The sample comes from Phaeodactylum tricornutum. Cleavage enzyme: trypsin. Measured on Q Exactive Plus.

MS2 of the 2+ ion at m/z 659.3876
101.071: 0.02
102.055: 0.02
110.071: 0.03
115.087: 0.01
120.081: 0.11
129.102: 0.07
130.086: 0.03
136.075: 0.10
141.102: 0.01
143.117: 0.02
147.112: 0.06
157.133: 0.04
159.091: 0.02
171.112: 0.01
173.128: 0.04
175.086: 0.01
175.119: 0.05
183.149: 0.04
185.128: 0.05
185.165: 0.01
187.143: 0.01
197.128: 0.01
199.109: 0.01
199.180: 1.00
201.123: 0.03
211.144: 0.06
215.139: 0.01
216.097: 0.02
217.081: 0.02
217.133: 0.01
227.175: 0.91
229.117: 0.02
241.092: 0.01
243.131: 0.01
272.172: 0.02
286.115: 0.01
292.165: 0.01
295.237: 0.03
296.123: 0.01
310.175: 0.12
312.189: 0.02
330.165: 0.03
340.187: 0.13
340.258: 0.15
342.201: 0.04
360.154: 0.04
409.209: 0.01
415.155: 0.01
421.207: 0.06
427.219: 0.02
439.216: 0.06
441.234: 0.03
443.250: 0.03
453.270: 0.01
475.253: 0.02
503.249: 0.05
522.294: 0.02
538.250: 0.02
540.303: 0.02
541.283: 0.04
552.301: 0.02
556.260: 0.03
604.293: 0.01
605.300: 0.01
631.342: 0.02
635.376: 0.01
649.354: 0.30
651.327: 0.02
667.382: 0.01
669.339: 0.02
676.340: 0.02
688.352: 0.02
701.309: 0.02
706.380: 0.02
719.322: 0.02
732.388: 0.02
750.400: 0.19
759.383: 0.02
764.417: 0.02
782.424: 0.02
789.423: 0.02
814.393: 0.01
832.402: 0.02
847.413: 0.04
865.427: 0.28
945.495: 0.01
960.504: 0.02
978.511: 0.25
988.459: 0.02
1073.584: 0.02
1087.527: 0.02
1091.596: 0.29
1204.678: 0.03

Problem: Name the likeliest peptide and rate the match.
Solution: ILLLDTPLEYK
Certainty: 0.99

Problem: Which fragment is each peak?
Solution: 199.180 [a(2)], 227.175 [b(2)], 649.354 [y(5)], 1091.596 [y(9)], 865.427 [y(7)], 978.511 [y(8)], 750.400 [y(6)], 340.258 [b(3)], 340.187 [internal-PLE], 310.175 [y(2)], 136.075 [immonium Y], 129.102 [y(1)-H2O], 147.112 [y(1)], 439.216 [y(3)], 421.207 [y(3)-H2O], 211.144 [internal-PL], 503.249 [internal-PLEY], 183.149 [internal-PL-CO], 847.413 [y(7)-H2O], 342.201 [internal-LLD], 441.234 [internal-TPLE], 1204.678 [y(10)], 130.086 [y(1)-NH3], 201.123 [internal-LD-CO], 443.250 [internal-LLDT], 330.165 [internal-LDT], 1073.584 [y(9)-H2O], 960.504 [y(8)-H2O], 631.342 [y(5)-H2O], 732.388 [y(6)-H2O], 217.081 [internal-DT], 312.189 [internal-TPL], 552.301 [y(4)], 102.055 [immonium E], 427.219 [internal-LDTP], 229.117 [internal-LD], 292.165 [y(2)-H2O], 215.139 [internal-LE-CO], 199.109 [internal-TP], 243.131 [internal-LE], 171.112 [internal-TP-CO]
Looks chimeric with: LAAPFDLYVNDAFGTAHR [z=3] - 175.119 [y(1)], 185.128 [b(2)], 541.283 [y(5)], 688.352 [y(6)], 759.383 [y(7)], 988.459 [y(9)], 1087.527 [y(10)]